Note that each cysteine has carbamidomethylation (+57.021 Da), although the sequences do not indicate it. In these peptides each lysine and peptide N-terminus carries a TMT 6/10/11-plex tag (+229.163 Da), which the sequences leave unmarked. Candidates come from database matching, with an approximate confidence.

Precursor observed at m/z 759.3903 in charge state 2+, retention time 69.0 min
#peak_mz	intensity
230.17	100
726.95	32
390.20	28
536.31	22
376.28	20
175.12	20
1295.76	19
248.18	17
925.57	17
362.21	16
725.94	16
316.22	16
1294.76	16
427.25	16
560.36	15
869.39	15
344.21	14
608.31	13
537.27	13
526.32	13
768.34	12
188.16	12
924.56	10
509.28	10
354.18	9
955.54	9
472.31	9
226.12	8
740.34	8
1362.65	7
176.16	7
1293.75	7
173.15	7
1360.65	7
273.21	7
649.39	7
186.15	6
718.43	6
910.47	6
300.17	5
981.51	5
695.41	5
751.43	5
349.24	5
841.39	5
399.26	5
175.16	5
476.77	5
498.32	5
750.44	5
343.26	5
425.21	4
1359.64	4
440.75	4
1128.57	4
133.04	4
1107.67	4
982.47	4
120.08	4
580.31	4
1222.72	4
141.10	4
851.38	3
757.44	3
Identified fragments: Imm-F (120.08), Imm-C(cam) (133.04), whole tag (230.17), a(1)+ (362.21), y(1)+ (376.28), b(1)+ (390.20), a(2)+ (509.28), y(2)+ (536.31), b(2)+ (537.27), a(3)+ (580.31), b(3)+ (608.31), y(3)+ (649.39), a(4)+ (740.34), y(4)+ (750.44), b(4)+ (768.34), a(5)+ (841.39), b(5)-H2O+ (851.38), b(5)+ (869.39), y(5)+ (910.47), y(6)+ (981.51), b(6)+ (982.47), y(7)+ (1128.57)
Ranking: {"CFACTICK": "firm"}
Mods: only the fixed ones
Elemental formula: C59[13C]8H110N14[15N]2O17S3
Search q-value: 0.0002
Peptide ends: one end was not made by the enzyme

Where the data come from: Sampled organism(s): Mus musculus. Sample details: material: spinal cord, Triton X-100 insoluble fraction; extract: 0.5% Triton X-100 insoluble fraction. The digesting enzyme was trypsin. The spectra were recorded on Orbitrap Fusion Lumos.